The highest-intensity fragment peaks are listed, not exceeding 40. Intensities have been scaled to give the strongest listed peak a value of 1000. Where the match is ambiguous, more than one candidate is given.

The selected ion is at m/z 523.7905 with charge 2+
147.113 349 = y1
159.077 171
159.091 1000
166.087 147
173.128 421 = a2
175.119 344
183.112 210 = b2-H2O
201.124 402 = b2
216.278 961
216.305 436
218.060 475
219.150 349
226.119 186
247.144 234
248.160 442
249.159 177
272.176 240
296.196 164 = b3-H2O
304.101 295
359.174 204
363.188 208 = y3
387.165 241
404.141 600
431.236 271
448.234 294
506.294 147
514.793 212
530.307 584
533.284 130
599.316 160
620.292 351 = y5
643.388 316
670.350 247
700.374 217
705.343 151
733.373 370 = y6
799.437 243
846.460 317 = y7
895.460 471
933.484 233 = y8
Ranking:
#1 LSLLEQESK	near certain
Precursor error: +0.9 ppm
Intensity explained: 23%
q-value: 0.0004

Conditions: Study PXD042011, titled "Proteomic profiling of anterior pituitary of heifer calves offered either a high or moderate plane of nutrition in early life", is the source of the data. Sample species: Bos taurus. Experimental condition: material: anterior pituitary; time: 21 weeks of age. The peptides result from digestion with trypsin. Note that the data were acquired on Q Exactive HF with HCD fragmentation.